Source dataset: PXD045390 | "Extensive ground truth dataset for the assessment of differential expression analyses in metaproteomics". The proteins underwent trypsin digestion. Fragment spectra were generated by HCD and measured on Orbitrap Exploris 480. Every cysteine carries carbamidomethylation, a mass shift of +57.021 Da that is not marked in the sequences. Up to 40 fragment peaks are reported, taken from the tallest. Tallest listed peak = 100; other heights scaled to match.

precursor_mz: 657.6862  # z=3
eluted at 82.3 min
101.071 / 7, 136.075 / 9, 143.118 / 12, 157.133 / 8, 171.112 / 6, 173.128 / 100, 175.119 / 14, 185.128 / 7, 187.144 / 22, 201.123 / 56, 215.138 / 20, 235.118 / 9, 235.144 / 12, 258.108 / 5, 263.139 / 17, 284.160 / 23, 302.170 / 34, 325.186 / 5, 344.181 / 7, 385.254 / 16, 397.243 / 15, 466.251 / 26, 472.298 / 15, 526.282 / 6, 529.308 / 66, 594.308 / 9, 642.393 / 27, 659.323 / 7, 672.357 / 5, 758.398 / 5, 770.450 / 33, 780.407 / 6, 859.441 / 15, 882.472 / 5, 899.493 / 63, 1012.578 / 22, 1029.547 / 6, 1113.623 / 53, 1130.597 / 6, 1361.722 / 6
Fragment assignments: 175.119 is y1 | 466.251 is y4 | 594.308 is y5 | 780.407 is y7 | 1361.722 is y12 | 263.139 is b2 | 672.357 is y12-H2O^2 | 235.144 is a2 | 101.071 is Imm-Q | 136.075 is Imm-Y
Rank 1: VYLPHPEILESVQPGHR (confidence 90%)
Formula: C90H139N25O25; Mass error: -0.3 ppm; Explained intensity: 14%; Bond coverage: 6 of 16; Residues the ladder does not order: V1-Y2, L3-H5, P6-E10, S11-V12, P14-H16
Likely interfering peptide: TVTIEQIGSPIR, charge 2, m/z 657.37; its peaks: 201.123 is b2 | 302.170 is b3 | 385.254 is y3 | 529.308 is y5 | 642.393 is y6 | 770.450 is y7 | 899.493 is y8 | 1012.578 is y9 | 1113.623 is y10